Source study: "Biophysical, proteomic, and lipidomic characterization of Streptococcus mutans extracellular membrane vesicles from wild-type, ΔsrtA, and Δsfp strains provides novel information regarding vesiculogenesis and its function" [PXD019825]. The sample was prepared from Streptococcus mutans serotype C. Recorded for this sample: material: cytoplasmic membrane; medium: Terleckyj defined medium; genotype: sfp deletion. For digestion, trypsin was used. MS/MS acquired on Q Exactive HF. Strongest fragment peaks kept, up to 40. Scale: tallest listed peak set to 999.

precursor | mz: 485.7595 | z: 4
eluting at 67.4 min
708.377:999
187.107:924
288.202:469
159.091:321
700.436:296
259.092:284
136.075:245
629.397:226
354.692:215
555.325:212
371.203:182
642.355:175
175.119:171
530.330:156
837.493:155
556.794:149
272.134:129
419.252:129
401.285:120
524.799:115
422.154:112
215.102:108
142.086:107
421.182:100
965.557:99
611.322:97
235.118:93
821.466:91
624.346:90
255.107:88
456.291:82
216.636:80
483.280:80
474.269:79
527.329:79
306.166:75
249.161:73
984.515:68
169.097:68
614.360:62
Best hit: DRVIASWM(ox)GAHAVELLR
Conf.: 99%
Other possibilities: none
Elemental formula: C85H138N26O24S
Calculated monoisotopic mass: 1939.0098 Da
Precursor error: -0.5 ppm
Matched intensity: 48%
Backbone bonds with an ion: 13 of 16
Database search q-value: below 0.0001
Protein match: ATP-dependent 6-phosphofructokinase (pfkA, Q8DTX6)
Position in protein: 262-278
Observed mass: 1939.009 Da
Order not shown by the fragments: D1-R2, I4-A5, G9-A10
Assignments:
708.377:999 unknown
187.107:924 unknown
288.202:469 y2
159.091:321 immonium W
700.436:296 y6
259.092:284 unknown
136.075:245 unknown
629.397:226 y5
354.692:215 unknown
555.325:212 b5
371.203:182 b3
642.355:175 b6
175.119:171 y1
530.330:156 y4
837.493:155 y7
556.794:149 y10++
272.134:129 b2
419.252:129 y7++
401.285:120 y3
524.799:115 y10-CH4SO++
422.154:112 unknown
215.102:108 unknown
142.086:107 unknown
421.182:100 unknown
965.557:99 y9
611.322:97 unknown
235.118:93 unknown
821.466:91 unknown
624.346:90 b6-H2O
255.107:88 b2-NH3
456.291:82 unknown
216.636:80 unknown
483.280:80 y9++
474.269:79 y9-H2O++
527.329:79 a5
306.166:75 unknown
249.161:73 unknown
984.515:68 unknown
169.097:68 unknown
614.360:62 a6